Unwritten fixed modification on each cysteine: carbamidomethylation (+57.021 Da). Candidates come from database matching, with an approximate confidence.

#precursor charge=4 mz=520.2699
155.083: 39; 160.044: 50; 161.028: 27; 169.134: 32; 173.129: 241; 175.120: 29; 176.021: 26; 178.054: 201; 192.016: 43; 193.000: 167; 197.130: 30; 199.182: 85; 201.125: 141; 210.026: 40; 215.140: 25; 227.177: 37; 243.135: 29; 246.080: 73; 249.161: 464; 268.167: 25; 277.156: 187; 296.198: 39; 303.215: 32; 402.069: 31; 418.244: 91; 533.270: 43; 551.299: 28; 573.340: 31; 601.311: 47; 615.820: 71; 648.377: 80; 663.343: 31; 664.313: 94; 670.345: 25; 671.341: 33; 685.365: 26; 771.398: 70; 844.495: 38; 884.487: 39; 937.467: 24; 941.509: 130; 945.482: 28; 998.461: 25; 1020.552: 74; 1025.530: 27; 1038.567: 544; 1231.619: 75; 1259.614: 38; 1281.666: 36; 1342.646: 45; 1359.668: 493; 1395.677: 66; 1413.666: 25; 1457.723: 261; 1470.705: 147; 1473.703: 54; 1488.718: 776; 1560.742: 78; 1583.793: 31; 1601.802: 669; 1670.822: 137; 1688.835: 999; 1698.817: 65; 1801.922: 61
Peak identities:
303.215 y2
418.244 y3
533.270 y4
664.313 y5
945.482 y8
551.299 y9++
1359.668 y11
1488.718 y12
1601.802 y13
1688.835 y14
1801.922 y15
601.311 y15+++
277.156 b2
615.820 b10++
1342.646 y11-NH3
671.341 y11-H2O++
1470.705 y12-H2O
1583.793 y13-H2O
1670.822 y14-H2O
249.161 a2
173.129 int LS-CO
199.182 int LL-CO
201.125 int LS
215.140 int LE-CO
227.177 int LL
243.135 int LE
Putative IDs:
  YLLSLEEERPALMDDRK	99%
Modified residues: none; Elemental formula: C90H148N24O30S; Mass error: -0.4 ppm; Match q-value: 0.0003; Source protein: Protein PAT1 homolog 1 (PATL1, Q86TB9)

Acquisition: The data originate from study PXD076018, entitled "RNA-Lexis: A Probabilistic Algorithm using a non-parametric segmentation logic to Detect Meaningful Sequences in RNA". Sample organism: Homo sapiens. Cleaved with trypsin. These spectra were measured on Orbitrap Exploris 480. Peaks come from MaxQuant's processed lists, in which most multiply charged fragments are given as 1+.